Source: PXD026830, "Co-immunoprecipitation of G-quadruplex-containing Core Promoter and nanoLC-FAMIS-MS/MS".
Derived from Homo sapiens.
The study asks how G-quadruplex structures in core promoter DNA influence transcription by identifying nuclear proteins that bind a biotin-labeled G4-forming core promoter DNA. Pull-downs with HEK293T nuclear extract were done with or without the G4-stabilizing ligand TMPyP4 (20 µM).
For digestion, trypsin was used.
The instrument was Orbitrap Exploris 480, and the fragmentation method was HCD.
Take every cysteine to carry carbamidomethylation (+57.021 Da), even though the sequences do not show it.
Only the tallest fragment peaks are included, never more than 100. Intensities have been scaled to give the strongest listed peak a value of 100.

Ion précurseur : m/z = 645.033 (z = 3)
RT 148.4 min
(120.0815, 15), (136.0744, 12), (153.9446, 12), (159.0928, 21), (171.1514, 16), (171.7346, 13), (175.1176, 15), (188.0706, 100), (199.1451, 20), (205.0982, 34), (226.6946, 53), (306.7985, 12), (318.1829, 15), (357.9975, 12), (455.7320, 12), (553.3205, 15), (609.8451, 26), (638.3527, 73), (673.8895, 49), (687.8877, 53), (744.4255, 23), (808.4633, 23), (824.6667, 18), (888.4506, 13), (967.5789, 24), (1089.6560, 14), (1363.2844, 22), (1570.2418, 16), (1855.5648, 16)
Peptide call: RPWILTSLHNGVIQLW
How sure: secure, 99%
PTMs: none | Monoisotopic mass: 1932.0734 Da | Bonds covered: 8 of 15 | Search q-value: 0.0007 | From protein: Coatomer subunit alpha (COPA, P53621) | Residues: 21-36 | Organism: Homo sapiens
Fragment annotation: {"immonium W": 159.0928, "y1": 205.0982, "y2": 318.1829, "b4": 553.3205, "b10++": 609.8451, "b11++": 638.3527, "b12++": 687.8877, "b13++": 744.4255, "b14++": 808.4633, "b8": 967.5789}